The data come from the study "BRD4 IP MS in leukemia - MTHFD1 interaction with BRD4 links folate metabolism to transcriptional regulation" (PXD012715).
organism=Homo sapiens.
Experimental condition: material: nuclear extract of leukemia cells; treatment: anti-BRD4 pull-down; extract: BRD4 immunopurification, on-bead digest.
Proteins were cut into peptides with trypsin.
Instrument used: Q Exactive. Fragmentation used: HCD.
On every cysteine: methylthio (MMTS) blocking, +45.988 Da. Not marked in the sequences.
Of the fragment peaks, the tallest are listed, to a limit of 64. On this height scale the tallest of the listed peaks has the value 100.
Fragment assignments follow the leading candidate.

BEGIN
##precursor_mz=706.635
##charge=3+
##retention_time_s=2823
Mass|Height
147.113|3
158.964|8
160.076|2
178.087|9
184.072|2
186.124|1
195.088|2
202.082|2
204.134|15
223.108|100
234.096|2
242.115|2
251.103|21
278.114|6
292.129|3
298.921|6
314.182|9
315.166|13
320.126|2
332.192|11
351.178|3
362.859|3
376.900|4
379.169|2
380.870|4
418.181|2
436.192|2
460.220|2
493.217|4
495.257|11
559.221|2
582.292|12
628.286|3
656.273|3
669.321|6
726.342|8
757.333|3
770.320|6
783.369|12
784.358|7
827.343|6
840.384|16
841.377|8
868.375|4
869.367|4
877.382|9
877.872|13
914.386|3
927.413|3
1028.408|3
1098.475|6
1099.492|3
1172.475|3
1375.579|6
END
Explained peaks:
  223.108 a2
  251.103 b2
  840.384 y9
  204.134 y2
  315.166 y3-17
  582.292 y5
  783.369 y8
  495.257 y4
  332.192 y3
  314.182 y3-18
  877.382 y20^2
  726.342 y7
  278.114 internal-YN
  1375.579 y16
  669.321 y6
  1098.475 y13
  868.375 y20-18^2
  493.217 internal-PGSHGG
  292.129 internal-YQ
  927.413 y10
  147.113 y1
  379.169 internal-PGSH
  436.192 internal-PGSHG
  559.221 b12-17^2
  195.088 internal-HG
  202.082 internal-GGS
  242.115 internal-PGS
  184.072 internal-GGS-18
  186.124 y2-18
Assignment: SYNPGSHGGYGGGSGGGSSYQGK
Certainty: 99%
Monoisotopic mass: 2116.8835 Da
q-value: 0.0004
Source protein: Interleukin enhancer-binding factor 3 (ILF3, Q12906)
Position in protein: 827-849
Organism: Homo sapiens
Cleavage: one end was not made by the enzyme
Order taken from the database: S1-Y2, P4-H7, G8-Y10